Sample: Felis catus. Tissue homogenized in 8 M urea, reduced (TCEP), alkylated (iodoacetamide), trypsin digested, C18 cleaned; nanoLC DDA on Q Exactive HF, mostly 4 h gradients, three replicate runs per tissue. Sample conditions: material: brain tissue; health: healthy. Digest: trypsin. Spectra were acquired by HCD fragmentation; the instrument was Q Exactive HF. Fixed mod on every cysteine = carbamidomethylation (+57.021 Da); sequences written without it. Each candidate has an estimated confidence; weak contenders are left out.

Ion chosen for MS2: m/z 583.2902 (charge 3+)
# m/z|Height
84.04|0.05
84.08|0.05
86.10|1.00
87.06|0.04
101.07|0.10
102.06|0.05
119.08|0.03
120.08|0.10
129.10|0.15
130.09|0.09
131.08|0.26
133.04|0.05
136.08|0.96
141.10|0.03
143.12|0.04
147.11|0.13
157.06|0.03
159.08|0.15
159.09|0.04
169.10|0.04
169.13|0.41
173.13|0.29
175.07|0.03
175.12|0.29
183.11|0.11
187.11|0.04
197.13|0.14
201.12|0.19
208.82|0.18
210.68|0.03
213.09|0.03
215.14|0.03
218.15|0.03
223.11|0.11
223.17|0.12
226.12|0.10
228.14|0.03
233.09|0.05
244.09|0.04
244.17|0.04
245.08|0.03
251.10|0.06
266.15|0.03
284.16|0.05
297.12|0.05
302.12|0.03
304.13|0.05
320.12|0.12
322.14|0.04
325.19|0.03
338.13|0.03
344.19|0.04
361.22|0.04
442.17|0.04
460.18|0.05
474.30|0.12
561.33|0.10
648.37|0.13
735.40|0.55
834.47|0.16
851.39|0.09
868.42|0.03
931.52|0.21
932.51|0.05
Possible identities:
1) SAYSSYSAPVSSSLSVR (99%)
Elemental formula: C75H118N20O28; Precursor error: +3.6 ppm; Explained intensity: 75%; Bonds covered: 10 of 16; From protein: Neurofilament light polypeptide (NEFL, A0ABI7YWN3); Organism: Felis catus; Observed mass: 1746.849 Da; Order not shown by the fragments: S1-A2, S4-A8, S15-V16
Annotation: imm L/I 86.10 | a2 131.08 | imm Y 136.08 | int. AP-CO 141.10 | int. SS-H2O 157.06 | b2 159.08 | int. AP 169.10 | int. PV-CO 169.13 | int. SL-CO 173.13 | int. SS 175.07 | y1 175.12 | int. SL-H2O 183.11 | int. VS 187.11 | int. PV 197.13 | int. SL 201.12 | int. YS-CO 223.11 | int. YS-H2O 233.09 | int. YS 251.10 | int. PVS-H2O 266.15 | int. PVS 284.16 | b3-H2O 304.13 | int. YSS-H2O 320.12 | b3 322.14 | int. YSS 338.13 | y3-NH3 344.19 | y3 361.22 | y4 474.30 | y5 561.33 | y6 648.37 | y7 735.40 | y8 834.47 | y9 931.52